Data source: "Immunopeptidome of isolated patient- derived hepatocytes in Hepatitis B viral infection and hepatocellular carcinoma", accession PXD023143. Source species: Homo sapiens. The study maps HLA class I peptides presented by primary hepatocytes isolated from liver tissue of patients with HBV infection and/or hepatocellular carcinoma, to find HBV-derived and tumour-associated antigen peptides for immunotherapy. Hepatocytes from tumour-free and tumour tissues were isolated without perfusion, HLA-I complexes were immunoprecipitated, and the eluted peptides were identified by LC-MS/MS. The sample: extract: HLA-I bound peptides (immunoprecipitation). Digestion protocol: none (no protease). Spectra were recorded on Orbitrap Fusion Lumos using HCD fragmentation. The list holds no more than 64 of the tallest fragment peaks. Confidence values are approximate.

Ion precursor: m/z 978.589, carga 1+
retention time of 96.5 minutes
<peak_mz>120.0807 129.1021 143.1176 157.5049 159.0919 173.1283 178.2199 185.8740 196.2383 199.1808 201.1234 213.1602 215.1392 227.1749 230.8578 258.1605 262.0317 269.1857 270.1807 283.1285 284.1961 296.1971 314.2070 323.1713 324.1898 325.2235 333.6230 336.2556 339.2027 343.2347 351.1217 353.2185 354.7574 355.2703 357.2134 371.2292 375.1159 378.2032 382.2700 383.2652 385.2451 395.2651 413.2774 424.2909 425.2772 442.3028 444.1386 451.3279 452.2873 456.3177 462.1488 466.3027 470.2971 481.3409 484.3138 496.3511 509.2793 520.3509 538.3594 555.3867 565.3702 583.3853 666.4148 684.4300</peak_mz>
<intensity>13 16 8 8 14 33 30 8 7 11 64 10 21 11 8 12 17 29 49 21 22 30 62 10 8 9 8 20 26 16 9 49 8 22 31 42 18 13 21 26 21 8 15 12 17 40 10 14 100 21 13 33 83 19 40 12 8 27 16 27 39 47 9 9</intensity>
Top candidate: SLIVGLLTY (near certain, 99%)
Modified residues: none
Monoisotopic mass: 977.5797 Da
Backbone bonds with an ion: 6 of 8
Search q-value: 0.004
From protein: NADPH--cytochrome P450 reductase (POR, P16435)
Protein positions: 32-40
Protein's organism: Homo sapiens
Order not shown by the fragments: S1-L2, T8-Y9
Peak annotations:
173.1283: a2
201.1234: b2
270.1807: internal IVG
283.1285: y2
284.1961: internal GLL
314.2070: b3
378.2032: y3-H2O
383.2652: internal LIVG
385.2451: internal GLLT
395.2651: b4-H2O
413.2774: b4
442.3028: a5
452.2873: b5-H2O
470.2971: b5
555.3867: a6
565.3702: b6-H2O
583.3853: b6